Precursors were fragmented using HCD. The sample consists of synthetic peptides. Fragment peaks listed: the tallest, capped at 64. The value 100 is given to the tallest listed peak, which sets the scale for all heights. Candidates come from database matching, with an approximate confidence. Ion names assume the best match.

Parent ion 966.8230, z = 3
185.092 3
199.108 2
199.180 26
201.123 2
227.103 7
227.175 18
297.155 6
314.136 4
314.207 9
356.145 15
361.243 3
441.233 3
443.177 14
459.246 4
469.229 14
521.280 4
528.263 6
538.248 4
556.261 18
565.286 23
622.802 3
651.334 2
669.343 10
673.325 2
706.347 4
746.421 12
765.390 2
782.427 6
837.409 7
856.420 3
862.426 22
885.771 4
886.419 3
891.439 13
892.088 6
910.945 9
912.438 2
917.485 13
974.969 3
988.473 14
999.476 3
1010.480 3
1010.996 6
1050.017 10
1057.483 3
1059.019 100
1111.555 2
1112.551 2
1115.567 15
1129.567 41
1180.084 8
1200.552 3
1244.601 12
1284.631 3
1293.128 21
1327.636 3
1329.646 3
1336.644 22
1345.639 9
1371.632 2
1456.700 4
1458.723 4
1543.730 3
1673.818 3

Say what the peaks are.
361.243 → y3
521.280 → y4
746.421 → y6
917.485 → y8
459.246 → y8²⁺
1129.567 → y10
565.286 → y10²⁺
1244.601 → y11
622.802 → y11²⁺
1345.639 → y12
673.325 → y12²⁺
1458.723 → y13
1673.818 → y16
837.409 → y16²⁺
910.945 → y17²⁺
974.969 → y18²⁺
1059.019 → y20²⁺
1115.567 → y21²⁺
1180.084 → y22²⁺
1293.128 → y24²⁺
862.426 → y24³⁺
1336.644 → y25²⁺
227.175 → b2
314.207 → b3
669.343 → b6
782.427 → b7
1111.555 → y10-H2O
1327.636 → y12-H2O
1050.017 → y20-H2O²⁺
651.334 → b6-H2O
199.180 → a2
185.092 → SP internal
199.108 → PE-CO internal
201.123 → IS internal
227.103 → PE internal
297.155 → PAQ internal
314.136 → SPE internal
356.145 → PEE internal
443.177 → SPEE internal
469.229 → PEEL internal
1112.551 → y10-H2O 13C

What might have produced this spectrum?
{"LISPEELPAQFGGTLTDPDGNPKC[Carbamidomethyl]LTK": "99%"}